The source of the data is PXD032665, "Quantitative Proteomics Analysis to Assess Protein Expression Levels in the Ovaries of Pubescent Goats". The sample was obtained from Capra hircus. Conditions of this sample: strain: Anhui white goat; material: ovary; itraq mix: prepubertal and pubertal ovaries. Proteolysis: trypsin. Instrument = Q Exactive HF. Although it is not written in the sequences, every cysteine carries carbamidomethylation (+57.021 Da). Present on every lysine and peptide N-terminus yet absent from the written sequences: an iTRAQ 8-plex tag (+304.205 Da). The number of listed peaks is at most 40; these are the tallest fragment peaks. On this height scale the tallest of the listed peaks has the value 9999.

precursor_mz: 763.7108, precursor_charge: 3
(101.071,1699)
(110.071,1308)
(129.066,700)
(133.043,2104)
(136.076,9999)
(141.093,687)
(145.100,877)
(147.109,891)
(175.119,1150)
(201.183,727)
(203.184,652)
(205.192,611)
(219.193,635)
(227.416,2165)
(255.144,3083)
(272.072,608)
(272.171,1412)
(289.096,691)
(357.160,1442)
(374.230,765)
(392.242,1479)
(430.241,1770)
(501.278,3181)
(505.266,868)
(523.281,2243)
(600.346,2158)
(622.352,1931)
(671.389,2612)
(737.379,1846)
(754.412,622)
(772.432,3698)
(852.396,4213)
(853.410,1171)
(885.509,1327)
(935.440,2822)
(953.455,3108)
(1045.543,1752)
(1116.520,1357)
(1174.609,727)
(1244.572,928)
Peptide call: SMVDDTYQCLTAVAGTPR
Conf.: almost certain
Mods: only the fixed ones
Molecular formula: C89[13C]7H157N26[15N]O33S2
Monoisotopic mass: 2288.1084 Da
Matched intensity: 82%
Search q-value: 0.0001
Protein match: Neurochondrin (NCDN, A0A452G816)
Position in protein: 174-191
Neutral mass: 2288.111 Da
Order not shown by the fragments: G15-T16
Identified fragments: 136.076 = imm Y; 852.396 = b5; 772.432 = y8; 501.278 = y5; 953.455 = b6; 255.144 = y2-NH3; 935.440 = b6-H2O; 671.389 = y7; 523.281 = b2; 600.346 = y6; 133.043 = imm C(cam); 622.352 = b3; 737.379 = b4; 430.241 = y4; 1045.543 = y10; 101.071 = imm Q; 392.242 = b1; 272.171 = y2; 1116.520 = b7; 885.509 = y9; 175.119 = y1; 1244.572 = b8; 505.266 = b2-H2O; 129.066 = internal AG; 289.096 = internal QC; 754.412 = y8-H2O